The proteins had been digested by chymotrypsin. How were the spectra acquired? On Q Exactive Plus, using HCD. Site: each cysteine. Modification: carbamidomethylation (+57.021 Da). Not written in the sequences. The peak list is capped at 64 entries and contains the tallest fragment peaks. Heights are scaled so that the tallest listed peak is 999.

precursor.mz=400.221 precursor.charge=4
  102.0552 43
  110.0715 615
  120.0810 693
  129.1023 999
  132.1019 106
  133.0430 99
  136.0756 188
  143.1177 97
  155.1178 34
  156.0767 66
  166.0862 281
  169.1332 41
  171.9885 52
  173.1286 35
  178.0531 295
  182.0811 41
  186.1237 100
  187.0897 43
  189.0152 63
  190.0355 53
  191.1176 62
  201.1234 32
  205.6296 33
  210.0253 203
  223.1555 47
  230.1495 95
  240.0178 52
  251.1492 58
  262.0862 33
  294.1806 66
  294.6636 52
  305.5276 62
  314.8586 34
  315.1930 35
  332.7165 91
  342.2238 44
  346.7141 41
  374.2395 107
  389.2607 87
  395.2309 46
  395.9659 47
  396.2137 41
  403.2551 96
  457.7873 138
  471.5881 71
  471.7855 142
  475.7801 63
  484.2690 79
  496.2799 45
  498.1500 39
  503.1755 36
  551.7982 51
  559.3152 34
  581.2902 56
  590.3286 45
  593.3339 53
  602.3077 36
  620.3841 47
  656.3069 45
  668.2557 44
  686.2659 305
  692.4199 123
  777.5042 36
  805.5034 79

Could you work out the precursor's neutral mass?
Applying (m/z − 1.00728) × 4 yields 1596.855 Da.

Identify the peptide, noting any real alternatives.
GKRPPGVLHCTTKF
Estimated probability: 99%
Could also be: none

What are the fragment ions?
Imm-H: 110.0715
Imm-F: 120.0810
Imm-C(cam): 133.0430
y1: 166.0862
b2: 186.1237
y2: 294.1806
b9^3+: 314.8586
b9^3+ isotope: 315.1930
b3: 342.2238
b7^2+: 346.7141
y3: 395.2309
parent-NH3^4+: 395.9659
parent-NH3^4+ isotope: 396.2137
b8^2+: 403.2551
y12^3+: 471.5881
b9^2+: 471.7855
y4: 496.2799
b10^2+: 551.7982
y5: 656.3069
b7: 692.4199
a8: 777.5042
b8: 805.5034